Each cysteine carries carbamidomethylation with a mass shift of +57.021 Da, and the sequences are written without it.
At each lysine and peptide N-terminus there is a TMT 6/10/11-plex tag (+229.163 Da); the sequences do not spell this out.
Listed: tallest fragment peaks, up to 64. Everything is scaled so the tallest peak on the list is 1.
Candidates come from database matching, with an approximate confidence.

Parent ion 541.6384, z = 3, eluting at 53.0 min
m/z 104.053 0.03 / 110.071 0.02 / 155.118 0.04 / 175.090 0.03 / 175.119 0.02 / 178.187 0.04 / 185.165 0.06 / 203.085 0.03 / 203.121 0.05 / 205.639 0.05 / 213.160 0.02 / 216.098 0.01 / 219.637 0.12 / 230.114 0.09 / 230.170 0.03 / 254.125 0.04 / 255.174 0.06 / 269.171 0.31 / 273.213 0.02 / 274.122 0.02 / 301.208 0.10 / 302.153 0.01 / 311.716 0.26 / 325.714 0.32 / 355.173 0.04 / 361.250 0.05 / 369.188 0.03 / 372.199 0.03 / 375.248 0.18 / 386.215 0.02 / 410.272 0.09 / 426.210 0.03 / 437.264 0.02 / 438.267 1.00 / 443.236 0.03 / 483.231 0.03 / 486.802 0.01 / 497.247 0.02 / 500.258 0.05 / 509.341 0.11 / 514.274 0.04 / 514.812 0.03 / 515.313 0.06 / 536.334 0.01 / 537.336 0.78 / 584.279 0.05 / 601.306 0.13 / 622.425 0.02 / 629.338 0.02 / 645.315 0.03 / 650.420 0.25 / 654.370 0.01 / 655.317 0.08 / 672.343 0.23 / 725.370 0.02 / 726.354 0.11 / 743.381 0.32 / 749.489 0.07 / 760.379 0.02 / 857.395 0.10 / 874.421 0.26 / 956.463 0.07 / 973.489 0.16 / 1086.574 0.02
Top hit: AHVIVMAATNRPN
Probability: 99%
Lower-ranked matches: none close
Mods: only the fixed ones
Chemical formula: C67[13C]4H120N21[15N]O19S
Monoisotopic mass: 1621.8925 Da
Precursor error: +0.5 ppm
Bonds covered: 11 of 12
From protein: Transitional endoplasmic reticulum ATPase (VCP, P55072)
Position in protein: 339-351
Taxon: Homo sapiens
Observed mass: 1621.893 Da
Order taken from the database: P12-N13
Peaks accounted for: y2+ = 230.11, y3+ = 386.22, y4+ = 500.26, y5+ = 601.31, y6+ = 672.34, y7+ = 743.38, y8+ = 874.42, y9+ = 973.49, y10+ = 1086.57, b1+ = 301.21, b2+ = 438.27, b2++ = 219.64, b3+ = 537.34, b3++ = 269.17, b4+ = 650.42, b4++ = 325.71, b5+ = 749.49, b5++ = 375.25, y3-NH3+ = 369.19, y4-NH3+ = 483.23, y5-NH3+ = 584.28, y6-NH3+ = 655.32, y7-H2O+ = 725.37, y7-NH3+ = 726.35, y8-NH3+ = 857.40, y9-NH3+ = 956.46, a1+ = 273.21, a2+ = 410.27, a3+ = 509.34, a4+ = 622.43, internal-MA-CO = 175.09, internal-VI-CO = 185.17, internal-MA = 203.09, internal-VI = 213.16, internal-TN = 216.10, internal-MAA = 274.12, internal-VMA = 302.15, internal-TNR = 372.20, internal-ATNR = 443.24, immonium M = 104.05, immonium H = 110.07, cleaved tag = 230.17

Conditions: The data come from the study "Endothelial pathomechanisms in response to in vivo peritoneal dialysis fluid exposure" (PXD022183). Sample: Homo sapiens. Proteins were subjected to digestion with trypsin. Peptides were fragmented with HCD and the spectra were recorded on Q Exactive.